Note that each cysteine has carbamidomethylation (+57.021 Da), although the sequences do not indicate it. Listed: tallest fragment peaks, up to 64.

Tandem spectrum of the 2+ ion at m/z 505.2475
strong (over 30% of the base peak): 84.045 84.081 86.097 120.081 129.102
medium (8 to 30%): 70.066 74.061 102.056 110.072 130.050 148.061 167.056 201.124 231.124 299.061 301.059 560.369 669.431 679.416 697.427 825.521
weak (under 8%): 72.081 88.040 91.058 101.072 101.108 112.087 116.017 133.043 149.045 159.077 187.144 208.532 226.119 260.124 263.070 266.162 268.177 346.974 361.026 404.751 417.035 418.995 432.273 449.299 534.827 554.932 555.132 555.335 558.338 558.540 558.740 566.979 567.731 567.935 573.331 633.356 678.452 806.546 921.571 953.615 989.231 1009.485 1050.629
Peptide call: unassigned
Neutral mass: 1008.480 Da

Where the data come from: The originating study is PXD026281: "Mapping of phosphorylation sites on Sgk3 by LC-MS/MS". organism=Homo sapiens. The study maps phosphorylation sites on recombinant human Sgk3 kinase purified from two expression hosts, insect Sf9 cells and human HEK 293T cells, to check stimulation loop, turn motif and hydrophobic motif phosphorylation. Each purified protein was digested with GluC and analysed by LC-MS/MS. Sample details: strain: HEK 293T cells (expression host); material: purified recombinant Sgk3 protein; extract: GluC digest. Digestion was done with Glu-C. Instrument for these spectra: Q Exactive. Processing: isotope clusters collapsed and converted to charge 1; other peaks left as measured.